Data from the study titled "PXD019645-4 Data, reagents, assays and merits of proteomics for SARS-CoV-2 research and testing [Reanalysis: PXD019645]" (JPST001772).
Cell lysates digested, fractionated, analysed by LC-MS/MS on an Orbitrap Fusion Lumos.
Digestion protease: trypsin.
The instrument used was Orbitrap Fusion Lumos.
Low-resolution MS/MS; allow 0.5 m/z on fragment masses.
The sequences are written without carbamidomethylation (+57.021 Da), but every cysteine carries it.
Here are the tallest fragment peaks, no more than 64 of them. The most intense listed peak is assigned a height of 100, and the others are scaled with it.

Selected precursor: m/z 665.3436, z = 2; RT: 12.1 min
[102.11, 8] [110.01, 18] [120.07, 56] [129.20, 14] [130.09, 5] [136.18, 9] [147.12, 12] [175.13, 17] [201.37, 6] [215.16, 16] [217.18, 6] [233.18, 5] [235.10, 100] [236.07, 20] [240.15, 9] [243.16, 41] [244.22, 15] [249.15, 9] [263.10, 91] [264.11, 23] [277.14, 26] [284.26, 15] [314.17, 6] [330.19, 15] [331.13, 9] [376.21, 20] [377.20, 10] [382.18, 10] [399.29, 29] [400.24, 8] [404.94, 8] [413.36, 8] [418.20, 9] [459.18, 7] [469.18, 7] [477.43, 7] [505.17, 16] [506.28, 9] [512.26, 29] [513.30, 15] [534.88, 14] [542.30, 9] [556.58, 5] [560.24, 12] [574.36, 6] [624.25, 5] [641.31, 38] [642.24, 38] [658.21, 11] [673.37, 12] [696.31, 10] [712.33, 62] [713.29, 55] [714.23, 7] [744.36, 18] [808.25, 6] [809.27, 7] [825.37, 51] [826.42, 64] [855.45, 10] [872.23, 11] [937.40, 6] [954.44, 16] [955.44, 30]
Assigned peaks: y1 +R 175.13, y3 +HS 399.29, y4 +I 512.26, y5 +E 641.31, y6 +A 712.33, y7 +L 825.37, y7^2 413.36, y8 +E 954.44, b2 +DF 263.10, b3 +L 376.21, b4 +E 505.17, y3-17 382.18, y5-17 624.25, y8-17 937.40, a2 235.10, immonium H 110.01, immonium F 120.07, y3 iso1 400.24
Peptide call: DFLELAEIHSR
How sure: secure, 99%
Other contenders: none found
Monoisotopic mass: 1328.6725 Da; Error: +0.1 ppm; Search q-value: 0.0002